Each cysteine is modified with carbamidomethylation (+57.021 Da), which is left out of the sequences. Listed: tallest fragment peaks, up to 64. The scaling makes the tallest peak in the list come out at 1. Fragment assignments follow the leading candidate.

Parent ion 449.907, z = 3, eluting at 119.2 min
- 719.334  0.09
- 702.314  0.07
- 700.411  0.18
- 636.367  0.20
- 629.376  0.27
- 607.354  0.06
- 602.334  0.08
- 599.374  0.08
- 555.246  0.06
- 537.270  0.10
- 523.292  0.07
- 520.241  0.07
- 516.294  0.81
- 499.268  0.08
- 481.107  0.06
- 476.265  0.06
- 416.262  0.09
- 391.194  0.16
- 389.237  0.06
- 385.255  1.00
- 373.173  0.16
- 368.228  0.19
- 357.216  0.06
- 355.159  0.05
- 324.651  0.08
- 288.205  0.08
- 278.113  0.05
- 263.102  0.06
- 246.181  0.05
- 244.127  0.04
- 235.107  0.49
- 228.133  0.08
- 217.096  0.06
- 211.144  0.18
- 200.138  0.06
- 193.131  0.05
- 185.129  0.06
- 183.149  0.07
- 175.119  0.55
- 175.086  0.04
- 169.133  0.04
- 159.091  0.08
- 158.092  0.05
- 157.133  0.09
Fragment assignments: 175.119 y1, 288.205 y2, 385.255 y3, 193.131 y3²⁺, 516.294 y4, 629.376 y5, 700.411 y6, 244.127 b2, 373.173 b3, 520.241 b4, 324.651 b5²⁺, 719.334 b6, 158.092 y1-NH3, 368.228 y3-NH3, 499.268 y4-NH3, 355.159 b3-H2O, 702.314 b6-NH3, 157.133 internal-AI-CO, 183.149 internal-PL-CO, 185.129 internal-AI, 211.144 internal-PL
Peptide call: DKEFQAIMPLR
Confidence: almost certain
Modified residues: none
Theoretical neutral mass: 1346.7017 Da
Bond coverage: 9 of 10
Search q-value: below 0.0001
Source protein: DNA topoisomerase 4 subunit B (parE, Q9HUJ8)
Protein positions: 430-440
Protein's organism: Pseudomonas aeruginosa
Measured neutral mass: 1346.699 Da

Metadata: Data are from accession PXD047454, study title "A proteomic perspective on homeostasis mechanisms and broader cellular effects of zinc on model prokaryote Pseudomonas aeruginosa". The origin of the sample is Pseudomonas aeruginosa PAO1. Proteomic study of how zinc availability affects Pseudomonas aeruginosa, comparing cultures grown in M9 minimal medium with or without 14.2 µM added Zn2+. Strain MPAO1 and a cntM knockout unable to make the zinc-complexing metabolite pseudopaline were used, with biological triplicates analysed by both DDA and DIA. Peptides were produced with trypsin as the protease. MS/MS acquired on Q Exactive.